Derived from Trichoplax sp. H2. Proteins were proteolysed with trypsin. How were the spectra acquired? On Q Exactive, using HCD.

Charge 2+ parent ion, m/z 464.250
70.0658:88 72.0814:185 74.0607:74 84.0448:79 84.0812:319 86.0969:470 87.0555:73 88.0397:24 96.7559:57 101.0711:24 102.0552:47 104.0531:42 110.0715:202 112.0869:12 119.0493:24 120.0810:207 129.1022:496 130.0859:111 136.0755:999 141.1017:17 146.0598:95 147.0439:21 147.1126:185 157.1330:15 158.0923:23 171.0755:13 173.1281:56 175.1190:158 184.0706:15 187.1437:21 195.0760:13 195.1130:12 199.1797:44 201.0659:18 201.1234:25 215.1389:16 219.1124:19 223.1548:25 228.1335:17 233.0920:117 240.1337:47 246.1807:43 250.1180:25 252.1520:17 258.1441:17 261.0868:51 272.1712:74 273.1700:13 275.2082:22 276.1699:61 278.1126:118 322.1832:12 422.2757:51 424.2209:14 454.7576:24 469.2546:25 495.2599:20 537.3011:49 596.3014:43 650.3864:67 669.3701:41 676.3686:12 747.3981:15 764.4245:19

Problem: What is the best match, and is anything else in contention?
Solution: {"YNLDFKK": 0.99}

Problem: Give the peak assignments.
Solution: 136.0755 imm. Y, 129.1022 y1-18, 86.0969 imm. L/I, 84.0812 imm. K-17, 120.0810 imm. F, 147.1126 y1, 278.1126 b2, 130.0859 y1-17, 87.0555 imm. N, 650.3864 y5, 276.1699 internal-FK, 422.2757 y3, 261.0868 b2-17, 537.3011 y4, 250.1180 a2, 88.0397 imm. D, 275.2082 y2, 764.4245 y6, 228.1335 internal-NL, 747.3981 y6-17